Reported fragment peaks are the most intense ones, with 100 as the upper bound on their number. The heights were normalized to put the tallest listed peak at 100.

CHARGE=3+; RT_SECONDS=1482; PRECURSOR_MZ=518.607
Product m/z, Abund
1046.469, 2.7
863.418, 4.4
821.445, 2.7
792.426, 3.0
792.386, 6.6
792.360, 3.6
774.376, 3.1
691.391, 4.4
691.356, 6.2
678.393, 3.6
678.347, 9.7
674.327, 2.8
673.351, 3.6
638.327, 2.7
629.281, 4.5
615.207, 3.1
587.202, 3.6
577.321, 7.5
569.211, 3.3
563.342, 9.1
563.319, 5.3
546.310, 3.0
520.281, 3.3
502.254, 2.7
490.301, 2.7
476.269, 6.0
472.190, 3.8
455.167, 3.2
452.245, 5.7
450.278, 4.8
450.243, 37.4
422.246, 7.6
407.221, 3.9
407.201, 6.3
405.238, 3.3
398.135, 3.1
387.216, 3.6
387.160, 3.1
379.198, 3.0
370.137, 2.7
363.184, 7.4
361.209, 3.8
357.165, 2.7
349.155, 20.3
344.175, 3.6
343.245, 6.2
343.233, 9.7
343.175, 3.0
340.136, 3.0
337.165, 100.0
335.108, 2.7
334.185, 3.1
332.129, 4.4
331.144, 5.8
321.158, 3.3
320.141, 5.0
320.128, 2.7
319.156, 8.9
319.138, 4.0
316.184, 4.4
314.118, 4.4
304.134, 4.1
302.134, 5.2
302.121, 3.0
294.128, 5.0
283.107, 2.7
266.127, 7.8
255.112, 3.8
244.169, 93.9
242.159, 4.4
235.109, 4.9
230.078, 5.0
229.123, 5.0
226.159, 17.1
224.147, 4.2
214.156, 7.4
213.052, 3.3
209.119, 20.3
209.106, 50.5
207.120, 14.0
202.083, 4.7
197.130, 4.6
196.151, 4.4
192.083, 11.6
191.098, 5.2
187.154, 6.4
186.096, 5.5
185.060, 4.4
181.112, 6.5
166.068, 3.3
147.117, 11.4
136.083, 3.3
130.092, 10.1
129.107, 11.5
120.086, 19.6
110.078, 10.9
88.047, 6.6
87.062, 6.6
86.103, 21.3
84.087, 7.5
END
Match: AHQILDNANSFVPK (prob. 0.99)
Intensity explained: 50%
Species: Helicobacter pylori
Measured neutral mass: 1552.799 Da
Stretches of unproven order: A1-H2
Peak identities: {"147.117": "y(1)", "181.112": "a(2)", "191.098": "b(2)-H2O", "197.130": "internal-VP", "202.083": "internal-NS", "209.106": "b(2)", "230.078": "internal-DN", "235.109": "internal-SF", "244.169": "y(2)", "266.127": "internal-HQ", "319.156": "b(3)-H2O", "320.141": "b(3)-NH3", "337.165": "b(3)", "343.233": "y(3)", "387.160": "internal-NANS", "422.246": "a(4)", "450.243": "b(4)", "490.301": "y(4)", "546.310": "b(5)-NH3", "563.319": "b(5)", "577.321": "y(5)", "673.351": "y(12)²⁺", "674.327": "y(6)-NH3", "678.347": "b(6)", "691.391": "y(6)", "774.376": "b(7)-H2O", "792.386": "b(7)", "863.418": "b(8)", "1046.469": "b(10)-H2O"}

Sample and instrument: Digest: trypsin.